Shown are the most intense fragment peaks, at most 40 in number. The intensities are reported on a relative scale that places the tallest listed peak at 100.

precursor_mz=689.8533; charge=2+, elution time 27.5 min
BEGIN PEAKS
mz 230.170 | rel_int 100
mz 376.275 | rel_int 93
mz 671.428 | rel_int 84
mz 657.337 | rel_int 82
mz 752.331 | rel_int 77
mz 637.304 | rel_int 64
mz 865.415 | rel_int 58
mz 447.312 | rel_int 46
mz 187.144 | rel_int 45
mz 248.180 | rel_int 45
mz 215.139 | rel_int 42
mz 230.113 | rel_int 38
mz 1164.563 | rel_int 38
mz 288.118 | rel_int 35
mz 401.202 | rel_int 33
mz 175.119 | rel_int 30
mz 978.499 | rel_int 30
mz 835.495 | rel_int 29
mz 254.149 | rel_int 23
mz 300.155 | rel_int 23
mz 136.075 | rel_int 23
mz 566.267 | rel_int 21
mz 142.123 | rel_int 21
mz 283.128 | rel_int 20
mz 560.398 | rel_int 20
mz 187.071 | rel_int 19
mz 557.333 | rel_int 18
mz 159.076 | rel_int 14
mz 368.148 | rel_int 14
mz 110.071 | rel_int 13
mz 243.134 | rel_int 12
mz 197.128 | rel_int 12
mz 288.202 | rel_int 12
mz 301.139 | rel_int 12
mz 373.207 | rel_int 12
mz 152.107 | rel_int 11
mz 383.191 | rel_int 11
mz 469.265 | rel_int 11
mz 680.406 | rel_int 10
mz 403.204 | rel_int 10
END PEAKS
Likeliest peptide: LTGELLDAYNNR
Confidence: 99%
Mods: none; Error: +2.3 ppm; Intensity explained: 45%; Bonds covered: 8 of 11; Taxon: Oceanidesulfovibrio marinus; Neutral mass: 1377.692 Da
Interpreted peaks:
175.119 → y1
403.204 → y3
566.267 → y4
637.304 → y5
752.331 → y6
865.415 → y7
978.499 → y8
1164.563 → y10
215.139 → b2
401.202 → b4
197.128 → b2-H2O
254.149 → b3-H2O
383.191 → b4-H2O
187.144 → a2
373.207 → a4
288.118 → int. TGE
300.155 → int. GEL
136.075 → imm Y

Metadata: The sample is from Oceanidesulfovibrio marinus. Sample conditions: run type: fraction series; strain: CS1; material: cells. For digestion, trypsin was used. How were the spectra acquired? On Q Exactive Plus, using HCD.